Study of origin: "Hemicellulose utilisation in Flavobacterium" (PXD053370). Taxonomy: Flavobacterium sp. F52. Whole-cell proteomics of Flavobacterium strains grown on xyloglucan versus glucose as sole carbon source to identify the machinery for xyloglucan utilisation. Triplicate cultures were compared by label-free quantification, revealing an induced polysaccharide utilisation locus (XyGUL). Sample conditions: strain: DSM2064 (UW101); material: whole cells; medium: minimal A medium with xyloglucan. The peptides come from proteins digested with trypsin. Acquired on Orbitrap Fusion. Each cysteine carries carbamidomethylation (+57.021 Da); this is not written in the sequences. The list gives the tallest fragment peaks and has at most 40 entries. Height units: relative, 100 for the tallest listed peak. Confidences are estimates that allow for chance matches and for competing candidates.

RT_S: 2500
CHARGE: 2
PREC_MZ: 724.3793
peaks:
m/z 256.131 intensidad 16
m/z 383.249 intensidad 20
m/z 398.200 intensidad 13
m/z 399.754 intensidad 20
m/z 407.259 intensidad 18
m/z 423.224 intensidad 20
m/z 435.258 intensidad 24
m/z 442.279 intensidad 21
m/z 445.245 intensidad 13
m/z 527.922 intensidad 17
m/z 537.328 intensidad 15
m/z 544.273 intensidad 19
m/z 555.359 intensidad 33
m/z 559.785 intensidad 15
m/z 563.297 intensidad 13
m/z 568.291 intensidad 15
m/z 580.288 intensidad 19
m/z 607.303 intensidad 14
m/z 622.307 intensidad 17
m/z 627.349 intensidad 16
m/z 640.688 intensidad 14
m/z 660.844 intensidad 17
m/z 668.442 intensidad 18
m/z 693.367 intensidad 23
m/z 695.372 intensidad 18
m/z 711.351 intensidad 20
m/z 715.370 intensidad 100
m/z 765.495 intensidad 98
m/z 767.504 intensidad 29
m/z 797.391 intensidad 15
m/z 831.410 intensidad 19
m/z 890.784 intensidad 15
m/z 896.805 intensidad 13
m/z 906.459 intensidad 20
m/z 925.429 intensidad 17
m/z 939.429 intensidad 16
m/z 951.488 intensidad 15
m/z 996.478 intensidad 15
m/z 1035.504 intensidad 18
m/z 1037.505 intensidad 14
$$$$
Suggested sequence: QPIIAEMELFEK 90%
Modifications: none
Molecular formula: C66H106N14O20S
Monoisotopic mass: 1446.7429 Da
Error: +0.8 ppm
Intensity explained: 20%
Backbone bonds with an ion: 3 of 11
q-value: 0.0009
Residues the ladder does not order: Q1-I4, E6-L9, F10-K12
Matched peaks: {"715.370": "precursor-H2O^2", "435.258": "b4-NH3", "423.224": "y3", "925.429": "y7", "996.478": "y8"}